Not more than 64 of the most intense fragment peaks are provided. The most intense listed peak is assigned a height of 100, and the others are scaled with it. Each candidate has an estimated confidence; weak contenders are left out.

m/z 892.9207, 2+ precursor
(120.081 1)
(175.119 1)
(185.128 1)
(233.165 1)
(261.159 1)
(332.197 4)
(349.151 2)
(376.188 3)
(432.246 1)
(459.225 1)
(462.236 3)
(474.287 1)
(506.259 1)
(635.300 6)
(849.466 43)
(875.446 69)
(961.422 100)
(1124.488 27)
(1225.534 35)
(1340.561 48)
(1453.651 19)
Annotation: 175.119 is y_1 +R; 506.259 is y_4 +TTE; 635.300 is y_5 +E; 961.422 is y_8 +PND; 1124.488 is y_9 +Y; 1225.534 is y_10 +T; 1340.561 is y_11 +D; 1453.651 is y_12 +L; 185.128 is b_2 +AI; 332.197 is b_3 +F; 233.165 is internal IF-CO; 261.159 is internal IF; 376.188 is internal FLD; 120.081 is imm. F
Likeliest peptide: AIFLDTYPNDETTER
ID confidence: near certain, 99%
Molecular formula: C78H117N19O29; Calculated mass: 1783.8265 Da; Error: +0.2 ppm; Bond coverage: 9 of 14; Measured neutral mass: 1783.827 Da

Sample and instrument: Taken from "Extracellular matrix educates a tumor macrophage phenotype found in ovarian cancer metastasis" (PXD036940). The sample was taken from Homo sapiens. Sample conditions: clinical group: ovarian cancer metastasis; extract: ECM enrichment, urea solubilization, trypsin digest. The protein sample was treated with trypsin for digestion. The peptides were measured on Q Exactive.